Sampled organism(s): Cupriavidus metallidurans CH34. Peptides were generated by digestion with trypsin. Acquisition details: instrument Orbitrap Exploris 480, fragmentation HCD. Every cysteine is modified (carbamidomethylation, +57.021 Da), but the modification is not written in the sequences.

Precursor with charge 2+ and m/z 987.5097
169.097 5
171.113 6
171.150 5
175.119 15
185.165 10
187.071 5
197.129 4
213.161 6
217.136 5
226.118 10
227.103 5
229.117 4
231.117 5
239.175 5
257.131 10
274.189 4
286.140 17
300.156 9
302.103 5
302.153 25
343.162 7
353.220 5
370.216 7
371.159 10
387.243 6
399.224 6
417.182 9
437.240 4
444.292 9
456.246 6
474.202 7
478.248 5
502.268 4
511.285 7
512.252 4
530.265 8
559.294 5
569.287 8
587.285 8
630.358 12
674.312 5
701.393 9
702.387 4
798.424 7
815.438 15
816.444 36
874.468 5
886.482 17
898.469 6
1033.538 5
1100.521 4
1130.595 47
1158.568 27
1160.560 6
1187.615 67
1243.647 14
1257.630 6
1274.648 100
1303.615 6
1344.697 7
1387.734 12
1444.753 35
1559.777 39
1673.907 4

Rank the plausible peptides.
LGMIDGLSGPFANAGEAVVR (confidence 99%)

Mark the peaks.
* 171.113 = b2
* 175.119 = y1
* 187.071 = internal GE
* 229.117 = internal ID
* 274.189 = y2
* 286.140 = internal IDG
* 300.156 = internal EAV
* 302.153 = b3
* 399.224 = internal IDGL
* 417.182 = internal GMID
* 444.292 = y4
* 502.268 = a5
* 512.252 = b5-H2O
* 530.265 = b5
* 559.294 = a6
* 587.285 = b6
* 630.358 = y6
* 701.393 = y7
* 815.438 = y8
* 886.482 = y9
* 1033.538 = y10
* 1130.595 = y11
* 1187.615 = y12
* 1257.630 = y13-NH3
* 1274.648 = y13
* 1387.734 = y14
* 1444.753 = y15
* 1559.777 = y16

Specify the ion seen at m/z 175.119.
Ion: y1. m/z: 175.119. Corresponds to the last residue (R), charge 1+.

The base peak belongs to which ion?
Identity of m/z 1274.648: y13 - the last 13 residues (SGPFANAGEAVVR), charge 1+.